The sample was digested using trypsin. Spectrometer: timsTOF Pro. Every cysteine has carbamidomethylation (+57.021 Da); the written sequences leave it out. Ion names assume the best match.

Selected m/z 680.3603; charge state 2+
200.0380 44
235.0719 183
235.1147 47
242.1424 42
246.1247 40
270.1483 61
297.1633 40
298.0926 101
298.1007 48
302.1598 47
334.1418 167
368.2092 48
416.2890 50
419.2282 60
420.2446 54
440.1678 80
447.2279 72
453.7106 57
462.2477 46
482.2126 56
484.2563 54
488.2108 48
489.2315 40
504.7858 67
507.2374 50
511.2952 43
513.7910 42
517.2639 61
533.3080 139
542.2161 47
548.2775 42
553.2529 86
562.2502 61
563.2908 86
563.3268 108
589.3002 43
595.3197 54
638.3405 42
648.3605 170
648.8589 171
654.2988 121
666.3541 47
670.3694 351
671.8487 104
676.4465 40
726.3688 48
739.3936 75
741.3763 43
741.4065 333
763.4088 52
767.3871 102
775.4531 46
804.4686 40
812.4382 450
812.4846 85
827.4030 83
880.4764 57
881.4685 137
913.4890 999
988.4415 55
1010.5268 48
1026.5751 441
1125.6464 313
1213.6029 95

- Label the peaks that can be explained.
  533.3080 -> y4, 670.3694 -> y5, 741.4065 -> y6, 812.4382 -> y7, 913.4890 -> y8, 1026.5751 -> y9, 513.7910 -> y9^2, 1125.6464 -> y10, 563.3268 -> y10^2, 235.0719 -> b2, 334.1418 -> b3, 447.2279 -> b4, 548.2775 -> b5, 827.4030 -> b8, 1213.6029 -> b11, 504.7858 -> y9-H2O^2, 763.4088 -> b8-CH4SO, 419.2282 -> a4, 648.3605 -> precursor-CH4SO^2, 671.8487 -> precursor-NH3^2, 440.1678 -> int(AAHC), 648.8589 -> precursor-CH4SO^2+i

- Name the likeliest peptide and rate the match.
  SM(+15.99)VLTAAHCLIK [99%]

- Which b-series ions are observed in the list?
  b2, b3, b4, b5, b8 and b11.